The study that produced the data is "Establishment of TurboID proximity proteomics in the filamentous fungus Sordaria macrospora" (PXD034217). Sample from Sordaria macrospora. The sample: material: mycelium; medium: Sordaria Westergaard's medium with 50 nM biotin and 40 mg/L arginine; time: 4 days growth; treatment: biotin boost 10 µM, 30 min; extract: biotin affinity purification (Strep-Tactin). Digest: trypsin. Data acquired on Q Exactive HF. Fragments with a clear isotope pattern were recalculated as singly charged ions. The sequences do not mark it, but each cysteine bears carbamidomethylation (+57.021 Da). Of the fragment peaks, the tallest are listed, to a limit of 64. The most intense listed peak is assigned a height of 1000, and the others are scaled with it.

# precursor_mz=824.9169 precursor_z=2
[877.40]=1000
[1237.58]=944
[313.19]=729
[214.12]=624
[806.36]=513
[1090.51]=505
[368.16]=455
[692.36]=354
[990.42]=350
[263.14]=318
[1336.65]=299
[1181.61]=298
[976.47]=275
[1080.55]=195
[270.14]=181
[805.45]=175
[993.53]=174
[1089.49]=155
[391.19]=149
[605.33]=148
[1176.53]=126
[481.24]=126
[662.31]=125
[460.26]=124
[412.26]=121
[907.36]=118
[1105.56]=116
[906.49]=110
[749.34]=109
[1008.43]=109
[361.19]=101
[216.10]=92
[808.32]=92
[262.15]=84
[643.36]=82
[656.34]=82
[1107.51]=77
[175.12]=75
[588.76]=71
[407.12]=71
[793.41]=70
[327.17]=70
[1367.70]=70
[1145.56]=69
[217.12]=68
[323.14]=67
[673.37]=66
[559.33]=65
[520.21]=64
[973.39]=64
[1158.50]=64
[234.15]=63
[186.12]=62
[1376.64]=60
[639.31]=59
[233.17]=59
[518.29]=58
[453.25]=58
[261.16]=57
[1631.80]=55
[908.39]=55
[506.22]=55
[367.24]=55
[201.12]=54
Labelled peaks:
| m/z | ion |
|---|---|
| 175.12 | y1 |
| 186.12 | a2 |
| 214.12 | b2 |
| 216.10 | internal AGS |
| 262.15 | y2 |
| 313.19 | b3 |
| 361.19 | internal VFN |
| 391.19 | y3 |
| 412.26 | b4 |
| 460.26 | internal NVVF |
| 506.22 | y4 |
| 559.33 | b5 |
| 656.34 | b6-NH3 |
| 662.31 | y6 |
| 673.37 | b6 |
| 749.34 | y7 |
| 806.36 | y8 |
| 877.40 | y9 |
| 976.47 | y10 |
| 1090.51 | y11 |
| 1237.58 | y12 |
| 1336.65 | y13 |
Peptide call: VNVVFNVAGSGVDESR (0.99)
Mods: none; Formula: C70H113N21O25; Monoisotopic mass: 1647.8216 Da; Precursor error: -1.5 ppm; Bond coverage: 13 of 15; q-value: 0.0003; Protein match: BPL/LPL catalytic domain-containing protein (SMACR_00725, A0A8S9A2F1); Position in protein: 360-375; Protein's organism: Sordaria macrospora